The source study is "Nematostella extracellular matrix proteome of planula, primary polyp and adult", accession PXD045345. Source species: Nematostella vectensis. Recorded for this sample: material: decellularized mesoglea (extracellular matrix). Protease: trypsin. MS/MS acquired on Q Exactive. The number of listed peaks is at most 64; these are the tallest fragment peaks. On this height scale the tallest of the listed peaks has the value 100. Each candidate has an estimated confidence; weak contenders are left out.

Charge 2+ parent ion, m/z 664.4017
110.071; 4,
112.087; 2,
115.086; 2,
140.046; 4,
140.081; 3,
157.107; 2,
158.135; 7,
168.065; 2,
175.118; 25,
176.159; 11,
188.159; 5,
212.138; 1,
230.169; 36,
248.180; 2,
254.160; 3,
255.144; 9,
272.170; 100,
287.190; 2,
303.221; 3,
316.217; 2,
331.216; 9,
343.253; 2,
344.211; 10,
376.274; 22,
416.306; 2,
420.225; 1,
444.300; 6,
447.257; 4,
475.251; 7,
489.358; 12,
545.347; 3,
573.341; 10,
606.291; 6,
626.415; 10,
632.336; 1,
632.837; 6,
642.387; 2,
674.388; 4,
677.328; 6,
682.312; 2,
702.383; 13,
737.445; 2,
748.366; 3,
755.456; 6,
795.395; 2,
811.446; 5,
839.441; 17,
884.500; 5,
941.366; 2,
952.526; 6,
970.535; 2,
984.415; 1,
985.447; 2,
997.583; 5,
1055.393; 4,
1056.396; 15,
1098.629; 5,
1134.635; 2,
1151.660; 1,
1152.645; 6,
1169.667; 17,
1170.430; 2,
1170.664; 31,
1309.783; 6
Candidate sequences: {"(tmt)-TLEEHIK(tmt)": "near certain"}
Modified residues: a TMT 6/10/11-plex tag on the N-terminus and a TMT 6/10/11-plex tag on K7
Precursor error: -1.8 ppm
Share of listed intensity explained: 36%
Bond coverage: 6 of 6
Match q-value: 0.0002
Measured neutral mass: 1326.789 Da
Assigned peaks:
mz,ion
376.27,y1
489.36,y2
626.42,y3
755.46,y4
884.50,y5
997.58,y6
331.22,b1
444.30,b2
573.34,b3
702.38,b4
839.44,b5
420.23,b5++
952.53,b6
737.45,y4-H2O
303.22,a1
416.31,a2
545.35,a3
674.39,a4
811.45,a5
110.07,imm. H
230.17,whole tag